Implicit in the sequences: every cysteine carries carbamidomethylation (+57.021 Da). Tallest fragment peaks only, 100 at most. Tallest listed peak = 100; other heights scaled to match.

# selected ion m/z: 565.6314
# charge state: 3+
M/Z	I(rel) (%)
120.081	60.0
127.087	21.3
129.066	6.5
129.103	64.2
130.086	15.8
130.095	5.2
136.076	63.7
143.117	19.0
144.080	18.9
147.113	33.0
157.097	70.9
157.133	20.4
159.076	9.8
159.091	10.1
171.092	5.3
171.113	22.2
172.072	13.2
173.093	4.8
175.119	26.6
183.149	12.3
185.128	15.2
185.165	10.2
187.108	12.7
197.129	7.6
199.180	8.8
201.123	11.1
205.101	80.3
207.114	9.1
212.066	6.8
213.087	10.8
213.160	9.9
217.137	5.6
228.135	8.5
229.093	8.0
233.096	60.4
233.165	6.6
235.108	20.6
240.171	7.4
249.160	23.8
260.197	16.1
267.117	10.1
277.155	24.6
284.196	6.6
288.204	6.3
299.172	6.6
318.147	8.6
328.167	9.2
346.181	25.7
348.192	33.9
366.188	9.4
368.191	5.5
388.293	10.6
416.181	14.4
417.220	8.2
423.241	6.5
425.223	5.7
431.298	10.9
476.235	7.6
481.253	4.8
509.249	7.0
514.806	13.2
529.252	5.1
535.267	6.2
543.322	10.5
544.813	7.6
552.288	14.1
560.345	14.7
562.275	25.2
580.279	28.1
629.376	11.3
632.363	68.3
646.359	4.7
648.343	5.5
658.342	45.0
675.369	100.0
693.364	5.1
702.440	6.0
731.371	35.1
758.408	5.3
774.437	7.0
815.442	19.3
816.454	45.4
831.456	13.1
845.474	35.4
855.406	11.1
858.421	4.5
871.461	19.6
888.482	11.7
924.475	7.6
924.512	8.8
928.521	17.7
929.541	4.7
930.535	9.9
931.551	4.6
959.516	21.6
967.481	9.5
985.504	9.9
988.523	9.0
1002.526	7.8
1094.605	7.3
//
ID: TMLYAINGGVDEK(carb)LK
Estimated probability: 0.90
Mods: carbamylation on K13
Precursor mass error: +0.9 ppm
Share of listed intensity explained: 43%
Bonds covered: 13 of 14
Precursor neutral mass: 1693.872 Da
Peak labels:
129.103 → y1-H2O
130.086 → y1-NH3
136.076 → imm Y
147.113 → y1
205.101 → a2
229.093 → internal NGG
233.096 → b2
260.197 → y2
299.172 → internal AIN
328.167 → b3-H2O
346.181 → b3
348.192 → internal LYA
416.181 → internal DEK(carb)
431.298 → y3
509.249 → b4
543.322 → y4-NH3
552.288 → a5
560.345 → y4
562.275 → b5-H2O
580.279 → b5
658.342 → y5-NH3
675.369 → y5
693.364 → b6
774.437 → y6
831.456 → y7
871.461 → y8-NH3
888.482 → y8
985.504 → y9-NH3
1002.526 → y9

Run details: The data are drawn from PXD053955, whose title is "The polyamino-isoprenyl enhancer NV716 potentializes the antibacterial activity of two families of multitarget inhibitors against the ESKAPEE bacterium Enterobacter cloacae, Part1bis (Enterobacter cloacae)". Species sampled: Enterobacter cloacae. Sample conditions: strain: ATCC 23355; material: cell lysate; extract: streptavidin enrichment of click-labelled proteins. Proteins were subjected to digestion with trypsin. Measurements were performed with Q Exactive Plus as the instrument. Fragment peaks have been charge-reduced to 1+ wherever their charge could be determined.